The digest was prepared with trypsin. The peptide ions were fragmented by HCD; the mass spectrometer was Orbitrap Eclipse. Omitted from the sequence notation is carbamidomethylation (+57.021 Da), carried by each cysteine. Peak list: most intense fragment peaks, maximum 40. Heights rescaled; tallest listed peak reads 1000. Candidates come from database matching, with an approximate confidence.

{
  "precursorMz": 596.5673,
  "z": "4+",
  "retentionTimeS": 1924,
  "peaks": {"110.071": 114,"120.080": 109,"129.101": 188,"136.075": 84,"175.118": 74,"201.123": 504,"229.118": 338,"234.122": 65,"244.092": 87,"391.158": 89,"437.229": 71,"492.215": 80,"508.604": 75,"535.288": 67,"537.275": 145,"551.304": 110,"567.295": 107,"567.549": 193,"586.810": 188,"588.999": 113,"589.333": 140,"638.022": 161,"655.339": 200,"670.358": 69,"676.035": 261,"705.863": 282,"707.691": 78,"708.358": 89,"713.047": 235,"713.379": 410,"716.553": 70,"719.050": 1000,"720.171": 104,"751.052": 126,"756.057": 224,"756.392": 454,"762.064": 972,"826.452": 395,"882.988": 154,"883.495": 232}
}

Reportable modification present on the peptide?
No, nothing to report.

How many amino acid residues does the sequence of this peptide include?
Length: 20 residues.

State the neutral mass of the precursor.
Using (m/z − 1.00728) × 4, the mass is 2382.240 Da.

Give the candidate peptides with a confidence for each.
VEENFLKLTHVQRQEAAQSR, firm, 99%

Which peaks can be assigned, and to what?
y1: 175.118
y9++: 537.275
y10++: 586.810
y11++: 655.339
y11+++: 437.229
y12++: 705.863
y13+++: 508.604
y14++: 826.452
y14+++: 551.304
y15++: 882.988
y15+++: 588.999
y16+++: 638.022
y17+++: 676.035
y18+++: 719.050
y19+++: 762.064
b2: 229.118
a2: 201.123
int(EN): 244.092
int(ENF): 391.158
imm H: 110.071
imm F: 120.080
y15+++ 13C: 589.333
y15++ 13C: 883.495

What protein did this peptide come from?
PAT complex subunit CCDC47 (CCDC47, Q96A33), residues 413 to 432.

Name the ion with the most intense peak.
It is y18+++ at m/z 719.050: the last 18 residues (ENFLKLTHVQRQEAAQSR), charge 3+.

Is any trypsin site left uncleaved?
The peptide has 2, after K7 and R13.

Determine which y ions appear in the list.
y1, y9, y10, y11, y12, y13, y14, y15, y16, y17, y18 and y19.